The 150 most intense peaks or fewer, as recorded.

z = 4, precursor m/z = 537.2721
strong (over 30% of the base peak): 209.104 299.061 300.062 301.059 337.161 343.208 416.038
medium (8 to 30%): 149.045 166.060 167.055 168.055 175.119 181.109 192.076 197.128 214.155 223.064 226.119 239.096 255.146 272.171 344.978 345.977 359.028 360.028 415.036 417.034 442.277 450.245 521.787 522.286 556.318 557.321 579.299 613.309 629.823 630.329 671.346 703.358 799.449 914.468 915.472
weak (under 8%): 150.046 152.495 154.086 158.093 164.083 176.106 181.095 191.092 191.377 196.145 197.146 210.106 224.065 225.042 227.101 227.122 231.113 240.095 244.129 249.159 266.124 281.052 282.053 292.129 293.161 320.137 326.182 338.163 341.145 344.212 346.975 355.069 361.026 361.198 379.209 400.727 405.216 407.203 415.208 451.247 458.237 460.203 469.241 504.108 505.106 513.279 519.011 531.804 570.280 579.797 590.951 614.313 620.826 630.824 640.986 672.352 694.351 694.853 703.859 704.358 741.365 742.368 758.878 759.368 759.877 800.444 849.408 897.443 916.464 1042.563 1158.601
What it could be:
1) AHQIYQFTDKDKDNVAPR: firm, 99%
Modifications: none
Calculated mass: 2145.0603 Da
Precursor error: -0.5 ppm
Matched intensity: 46%
Backbone bonds with an ion: 16 of 17
Source protein: Pro-adrenomedullin (ADM, P35318)
Taxon: Homo sapiens
Residues whose order the peaks leave open: A1-H2
Interpreted peaks: 158.093 (y1-NH3); 175.119 (y1); 181.109 (a2); 191.092 (b2-H2O); 209.104 (b2); 210.106 (b2 iso1); 244.129 (int. DK); 255.146 (y2-NH3); 266.124 (int. HQ); 272.171 (y2); 292.129 (int. YQ); 320.137 (b3-NH3); 326.182 (y3-NH3); 337.161 (b3); 338.163 (b3 iso1); 343.208 (y3); 344.212 (y3 iso1); 379.209 (int. HQI); 405.216 (int. QIY); 442.277 (y4); 450.245 (b4); 451.247 (b4 iso1); 460.203 (int. TDKD); 469.241 (y12^3); 521.787 (y9^2); 522.286 (y9^2 iso1); 556.318 (y5); 557.321 (y5 iso1); 579.299 (y10^2); 579.797 (y10^2 iso1); 613.309 (b5); 614.313 (b5 iso1); 629.823 (y11^2); 630.329 (y11^2 iso1); 671.346 (y6); 672.352 (y6 iso1); 694.351 (y12-H2O^2); 694.853 (y12-H2O^2 iso1); 703.358 (y12^2); 703.859 (y12^2 iso1); 704.358 (y12^2 iso2); 741.365 (b6); 742.368 (b6 iso1); 758.878 (y13-NH3^2); 799.449 (y7); 897.443 (y8-NH3); 914.468 (y8); 915.472 (y8 iso1); 1042.563 (y9)

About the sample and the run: The biological material was derived from Homo sapiens. Sample details: strain: primary adipose-derived stem cells; medium: StemPro E8 serum- and albumin-free medium; time: 24 h preconditioning; method: nanoUPLC C18 reversed phase, Q Exactive Plus, positive mode, label-free. MS/MS fragmentation: HCD.